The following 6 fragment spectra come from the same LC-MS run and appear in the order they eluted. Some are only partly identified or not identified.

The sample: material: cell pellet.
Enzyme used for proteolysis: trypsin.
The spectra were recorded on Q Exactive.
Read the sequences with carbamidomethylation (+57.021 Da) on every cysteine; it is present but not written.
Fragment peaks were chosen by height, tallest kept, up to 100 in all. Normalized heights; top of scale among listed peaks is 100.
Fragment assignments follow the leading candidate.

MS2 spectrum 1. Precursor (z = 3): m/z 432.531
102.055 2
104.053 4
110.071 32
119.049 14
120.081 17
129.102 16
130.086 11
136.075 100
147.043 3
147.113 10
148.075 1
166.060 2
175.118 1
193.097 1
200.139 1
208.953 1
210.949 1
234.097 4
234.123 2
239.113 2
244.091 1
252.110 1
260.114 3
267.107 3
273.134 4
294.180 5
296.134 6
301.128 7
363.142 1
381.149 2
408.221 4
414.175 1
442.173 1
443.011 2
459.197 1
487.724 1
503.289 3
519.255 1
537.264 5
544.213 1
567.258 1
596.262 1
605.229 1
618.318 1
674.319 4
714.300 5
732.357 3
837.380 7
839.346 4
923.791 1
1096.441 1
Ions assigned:
- 147.113: y1
- 294.180: y2
- 408.221: y3
- 537.264: y4
- 674.319: y5
- 837.380: y6
- 487.724: y7++
- 459.197: b4
- 129.102: y1-H2O
- 130.086: y1-NH3
- 519.255: y4-H2O
- 193.097: a2
- 239.113: int. TH
- 244.091: int. EN
- 267.107: int. HE
- 273.134: int. HY-CO
- 296.134: int. GTH
- 301.128: int. HY
- 363.142: int. HEN-H2O
- 381.149: int. HEN
- 544.213: int. YHEN
- 102.055: immonium E
- 110.071: immonium H
- 120.081: immonium F
- 136.075: immonium Y
Sequence: YGTHYHENFK
Confidence: near certain

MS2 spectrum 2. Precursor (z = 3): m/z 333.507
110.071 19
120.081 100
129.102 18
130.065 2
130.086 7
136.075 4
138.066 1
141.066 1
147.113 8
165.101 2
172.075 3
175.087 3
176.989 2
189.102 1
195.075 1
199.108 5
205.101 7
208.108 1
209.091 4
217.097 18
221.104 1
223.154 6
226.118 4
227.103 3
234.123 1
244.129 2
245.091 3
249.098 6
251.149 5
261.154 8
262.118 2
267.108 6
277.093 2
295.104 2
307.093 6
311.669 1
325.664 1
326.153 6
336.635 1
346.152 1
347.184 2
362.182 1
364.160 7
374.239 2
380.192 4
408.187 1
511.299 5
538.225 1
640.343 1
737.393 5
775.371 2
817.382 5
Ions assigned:
- 147.113: y1
- 261.154: y2
- 374.239: y3
- 511.299: y4
- 640.343: y5
- 737.393: y6
- 262.118: b2
- 129.102: y1-H2O
- 130.086: y1-NH3
- 244.129: y2-NH3
- 311.669: y5-H2O++
- 245.091: b2-NH3
- 234.123: a2
- 199.108: int. PE-CO
- 209.091: int. PE-H2O
- 223.154: int. HI-CO
- 227.103: int. PE
- 249.098: int. EH-H2O
- 251.149: int. HI
- 267.108: int. EH
- 346.152: int. PEH-H2O
- 362.182: int. EHI-H2O
- 364.160: int. PEH
- 380.192: int. EHI
- 110.071: immonium H
- 120.081: immonium F
Sequence: FNPEHINK
Confidence: near certain

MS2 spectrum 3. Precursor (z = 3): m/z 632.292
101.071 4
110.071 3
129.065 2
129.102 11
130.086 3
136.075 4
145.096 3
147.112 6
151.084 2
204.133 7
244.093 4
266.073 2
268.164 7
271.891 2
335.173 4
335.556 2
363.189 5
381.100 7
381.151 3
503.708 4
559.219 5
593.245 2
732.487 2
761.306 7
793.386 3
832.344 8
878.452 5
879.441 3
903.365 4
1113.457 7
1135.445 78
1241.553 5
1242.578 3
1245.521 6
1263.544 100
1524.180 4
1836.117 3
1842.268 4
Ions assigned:
- 147.112: y1
- 204.133: y2
- 335.173: y3
- 793.386: y8
- 761.306: b6
- 381.151: b6++
- 832.344: b7
- 903.365: b8
- 129.102: y1-H2O
- 130.086: y1-NH3
- 101.071: immonium Q
Sequence: RPMM(+15.99)NDAAAQTGNSVMGK
Confidence: toss-up
Alternative assignments: RPM(+15.99)MNDAAAQTGNSVMGK (toss-up)
Too few site-determining ions to place the modification firmly.

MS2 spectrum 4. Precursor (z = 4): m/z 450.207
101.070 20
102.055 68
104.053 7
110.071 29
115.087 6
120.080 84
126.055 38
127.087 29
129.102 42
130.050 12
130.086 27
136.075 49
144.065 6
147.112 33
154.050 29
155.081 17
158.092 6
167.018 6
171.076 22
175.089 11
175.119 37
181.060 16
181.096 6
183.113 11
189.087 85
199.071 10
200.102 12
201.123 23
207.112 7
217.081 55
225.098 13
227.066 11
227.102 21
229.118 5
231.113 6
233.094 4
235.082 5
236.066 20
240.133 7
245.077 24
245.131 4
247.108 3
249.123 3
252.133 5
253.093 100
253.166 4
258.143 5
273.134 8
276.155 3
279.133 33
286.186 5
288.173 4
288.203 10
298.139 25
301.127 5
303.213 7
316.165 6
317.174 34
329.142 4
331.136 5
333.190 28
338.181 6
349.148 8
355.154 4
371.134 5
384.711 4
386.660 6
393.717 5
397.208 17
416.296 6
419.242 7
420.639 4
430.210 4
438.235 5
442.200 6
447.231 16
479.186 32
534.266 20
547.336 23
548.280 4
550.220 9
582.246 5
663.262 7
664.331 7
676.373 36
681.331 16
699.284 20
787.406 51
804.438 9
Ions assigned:
- 147.112: y1
- 303.213: y2
- 416.296: y3
- 547.336: y4
- 676.373: y5
- 804.438: y6
- 438.235: y7++
- 253.093: b2
- 479.186: b4
- 550.220: b5
- 129.102: y1-H2O
- 130.086: y1-NH3
- 286.186: y2-NH3
- 787.406: y6-NH3
- 393.717: y6-H2O++
- 235.082: b2-H2O
- 331.136: b6-H2O++
- 225.098: a2
- 298.139: int. PEA
- 329.142: int. EAQ
- 101.070: immonium Q
- 102.055: immonium E
- 104.053: immonium M
- 110.071: immonium H
Sequence: DHPEAEDEAQEMLRK
Confidence: near certain

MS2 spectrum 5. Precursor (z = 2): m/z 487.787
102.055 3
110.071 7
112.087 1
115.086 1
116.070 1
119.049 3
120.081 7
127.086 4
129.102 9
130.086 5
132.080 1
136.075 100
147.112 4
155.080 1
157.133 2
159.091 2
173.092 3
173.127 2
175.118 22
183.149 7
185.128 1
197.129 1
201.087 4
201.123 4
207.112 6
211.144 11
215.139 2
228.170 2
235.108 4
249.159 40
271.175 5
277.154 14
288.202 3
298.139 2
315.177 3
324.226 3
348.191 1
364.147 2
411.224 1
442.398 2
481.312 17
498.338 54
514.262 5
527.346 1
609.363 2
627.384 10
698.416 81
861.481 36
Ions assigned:
- 175.118: y1
- 288.202: y2
- 498.338: y4
- 627.384: y5
- 698.416: y6
- 861.481: y7
- 277.154: b2
- 348.191: b3
- 271.175: y2-NH3
- 481.312: y4-NH3
- 249.159: a2
- 173.092: int. AE-CO
- 183.149: int. PL-CO
- 201.087: int. AE
- 207.112: int. YA-CO
- 211.144: int. PL
- 235.108: int. YA
- 298.139: int. AEP
- 324.226: int. PLL
- 364.147: int. YAE
- 411.224: int. AEPL
- 102.055: immonium E
- 112.087: immonium R-NH3
- 136.075: immonium Y
Sequence: IYAEPLLR
Confidence: near certain

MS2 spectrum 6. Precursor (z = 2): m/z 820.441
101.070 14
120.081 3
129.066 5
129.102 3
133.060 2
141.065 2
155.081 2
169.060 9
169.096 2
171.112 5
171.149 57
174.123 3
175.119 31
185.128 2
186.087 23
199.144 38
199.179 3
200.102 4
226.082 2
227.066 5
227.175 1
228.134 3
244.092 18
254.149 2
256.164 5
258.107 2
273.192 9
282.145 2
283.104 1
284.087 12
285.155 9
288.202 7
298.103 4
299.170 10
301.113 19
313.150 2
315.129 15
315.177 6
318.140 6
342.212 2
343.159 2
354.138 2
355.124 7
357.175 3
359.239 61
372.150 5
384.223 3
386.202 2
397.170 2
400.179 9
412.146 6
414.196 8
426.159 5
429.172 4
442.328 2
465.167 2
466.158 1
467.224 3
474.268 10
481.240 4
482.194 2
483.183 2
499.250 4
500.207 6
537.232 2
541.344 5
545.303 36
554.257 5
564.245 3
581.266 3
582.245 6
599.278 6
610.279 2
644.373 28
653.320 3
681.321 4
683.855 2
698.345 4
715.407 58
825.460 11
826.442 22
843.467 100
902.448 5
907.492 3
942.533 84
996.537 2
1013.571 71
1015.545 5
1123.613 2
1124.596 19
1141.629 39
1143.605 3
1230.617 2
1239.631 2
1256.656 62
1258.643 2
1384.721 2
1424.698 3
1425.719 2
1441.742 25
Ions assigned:
- 175.119: y1
- 288.202: y2
- 359.239: y3
- 474.268: y4
- 545.303: y5
- 644.373: y6
- 715.407: y7
- 843.467: y8
- 942.533: y9
- 1013.571: y10
- 1141.629: y11
- 1256.656: y12
- 1384.721: y13
- 1441.742: y14
- 199.144: b2
- 256.164: b3
- 384.223: b4
- 499.250: b5
- 698.345: b7
- 342.212: y3-NH3
- 825.460: y8-H2O
- 826.442: y8-NH3
- 996.537: y10-NH3
- 1123.613: y11-H2O
- 1124.596: y11-NH3
- 1239.631: y12-NH3
- 683.855: y13-H2O++
- 1424.698: y14-NH3
- 481.240: b5-H2O
- 610.279: b6-NH3
- 681.321: b7-NH3
- 171.149: a2
- 171.112: int. AV
- 185.128: int. AI
- 186.087: int. GQ
- 200.102: int. QA
- 228.134: int. VQ
- 244.092: int. QD
- 258.107: int. ADA
- 285.155: int. VGQ
- 299.170: int. QAV
- 301.113: int. GQD
- 315.129: int. DQA
- 357.175: int. AVAD
- 372.150: int. QDQ
- 400.179: int. VGQD
- 414.196: int. DQAV
- 429.172: int. GQDQ
- 101.070: immonium Q
Sequence: VVGQDQAVQAVADAIR
Confidence: near certain